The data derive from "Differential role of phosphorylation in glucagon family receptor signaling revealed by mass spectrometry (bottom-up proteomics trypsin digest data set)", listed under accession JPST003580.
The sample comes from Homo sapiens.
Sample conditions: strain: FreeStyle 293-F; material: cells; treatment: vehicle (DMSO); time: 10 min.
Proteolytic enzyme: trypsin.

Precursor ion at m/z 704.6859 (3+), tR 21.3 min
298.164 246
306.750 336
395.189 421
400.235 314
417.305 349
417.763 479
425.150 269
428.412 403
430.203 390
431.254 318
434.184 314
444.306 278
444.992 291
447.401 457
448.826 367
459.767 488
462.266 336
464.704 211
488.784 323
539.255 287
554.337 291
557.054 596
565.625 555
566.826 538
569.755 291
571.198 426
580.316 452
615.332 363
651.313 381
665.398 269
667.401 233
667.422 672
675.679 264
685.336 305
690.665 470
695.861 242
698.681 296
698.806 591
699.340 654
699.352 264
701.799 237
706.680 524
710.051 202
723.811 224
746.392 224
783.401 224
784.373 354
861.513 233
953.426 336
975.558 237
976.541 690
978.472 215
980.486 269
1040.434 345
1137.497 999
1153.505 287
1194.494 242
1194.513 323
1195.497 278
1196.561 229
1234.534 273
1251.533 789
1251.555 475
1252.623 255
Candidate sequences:
1. RVLGQLH[+57.0215]GGPSSC[+57.0215]SATGTNR (40%)
Measured neutral mass: 2111.036 Da
Assignments: [(430.20, "y4-NH3"), (431.25, "b7++"), (459.77, "b8++"), (554.34, "b5"), (580.32, "b11++"), (615.33, "b12-NH3++"), (667.42, "b6"), (698.68, "prec-H2O+++"), (861.51, "b7"), (953.43, "y9"), (975.56, "b9"), (978.47, "y19++"), (1040.43, "y10"), (1137.50, "y11"), (1194.51, "y12"), (1234.53, "y13-NH3"), (1251.53, "y13")]